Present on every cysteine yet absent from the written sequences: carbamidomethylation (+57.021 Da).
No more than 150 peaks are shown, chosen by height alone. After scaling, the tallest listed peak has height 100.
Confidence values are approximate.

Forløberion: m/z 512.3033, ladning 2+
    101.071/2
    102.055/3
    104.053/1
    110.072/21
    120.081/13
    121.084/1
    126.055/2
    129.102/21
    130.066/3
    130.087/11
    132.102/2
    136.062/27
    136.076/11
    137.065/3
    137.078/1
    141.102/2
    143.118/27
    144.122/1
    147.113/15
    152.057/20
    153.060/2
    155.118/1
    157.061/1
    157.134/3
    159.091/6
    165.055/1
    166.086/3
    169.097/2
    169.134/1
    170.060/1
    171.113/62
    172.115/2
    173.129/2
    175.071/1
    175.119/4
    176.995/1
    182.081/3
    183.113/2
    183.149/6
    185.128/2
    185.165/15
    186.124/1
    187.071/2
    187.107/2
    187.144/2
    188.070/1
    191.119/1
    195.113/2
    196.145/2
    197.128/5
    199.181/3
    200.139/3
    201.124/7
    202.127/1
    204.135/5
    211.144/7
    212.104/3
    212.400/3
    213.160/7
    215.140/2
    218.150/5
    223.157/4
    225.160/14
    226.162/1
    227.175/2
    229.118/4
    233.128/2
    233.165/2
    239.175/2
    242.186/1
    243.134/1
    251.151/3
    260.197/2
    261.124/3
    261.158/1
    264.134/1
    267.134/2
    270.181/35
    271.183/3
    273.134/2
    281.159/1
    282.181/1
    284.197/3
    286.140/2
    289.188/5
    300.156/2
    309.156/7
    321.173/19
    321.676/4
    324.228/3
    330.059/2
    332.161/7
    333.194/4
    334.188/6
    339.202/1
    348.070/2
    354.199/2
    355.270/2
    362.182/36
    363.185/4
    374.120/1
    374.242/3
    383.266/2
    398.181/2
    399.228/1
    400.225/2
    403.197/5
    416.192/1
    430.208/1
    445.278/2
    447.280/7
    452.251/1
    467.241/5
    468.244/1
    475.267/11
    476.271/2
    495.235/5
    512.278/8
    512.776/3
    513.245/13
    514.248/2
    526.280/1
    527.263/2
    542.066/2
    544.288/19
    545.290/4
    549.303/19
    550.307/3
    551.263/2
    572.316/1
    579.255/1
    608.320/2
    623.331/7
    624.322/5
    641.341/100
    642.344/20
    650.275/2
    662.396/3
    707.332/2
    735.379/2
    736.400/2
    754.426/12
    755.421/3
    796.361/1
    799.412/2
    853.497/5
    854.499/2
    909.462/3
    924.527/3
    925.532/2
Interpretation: VAVLPPNWK
Assignment confidence: very high, 99%
Mods: none | Precursor error: +0.7 ppm | Explained intensity: 50% | Bond coverage: 7 of 8 | Source protein: Small ribosomal subunit protein uS15 (RPS13, P05756) | Position in protein: 132-140 | Organism: Saccharomyces cerevisiae | Measured neutral mass: 1022.592 Da
Fragment annotation:
  147.113 y1
  333.194 y2
  544.288 y4
  641.341 y5
  321.173 y5^2
  754.426 y6
  853.497 y7
  924.527 y8
  171.113 b2
  270.181 b3
  383.266 b4
  129.102 y1-H2O
  130.087 y1-NH3
  430.208 y3-NH3
  526.280 y4-H2O
  527.263 y4-NH3
  264.134 y4-NH3^2
  143.118 a2
  242.186 a3
  355.270 a4
  183.149 internal LP-CO
  185.165 internal VL-CO
  195.113 internal PP
  211.144 internal LP
  212.104 internal PN
  213.160 internal VL
  284.197 internal AVL
  309.156 internal PPN
  398.181 internal PNW
  495.235 internal PPNW
  159.091 Imm-W
  144.122 a2+i
  172.115 b2+i
  271.183 b3+i
  321.676 y5^2+i
  545.290 y4+i
  642.344 y5+i
  854.499 y7+i
  925.532 y8+i

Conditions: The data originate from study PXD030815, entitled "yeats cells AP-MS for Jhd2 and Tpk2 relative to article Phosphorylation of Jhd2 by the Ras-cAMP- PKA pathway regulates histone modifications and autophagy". Organism of origin: Saccharomyces cerevisiae. The study asks how glucose availability, via the Ras-cAMP-PKA pathway, regulates histone H3K4 trimethylation through phosphorylation of the demethylase Jhd2 by the PKA subunit Tpk2. Affinity purification-mass spectrometry of tagged Jhd2 and Tpk2 from yeast was used to find interacting proteins and to map Jhd2 phosphorylation sites (S321, S340). Sample details: material: affinity-purified protein complexes from cell lysate; medium: YPD rich medium; time: grown to OD600 1.0; extract: anti-FLAG or IgG bead affinity purification, on-bead trypsin digest. Proteins were subjected to digestion with trypsin. Spectra from Q Exactive HF, fragmentation method HCD.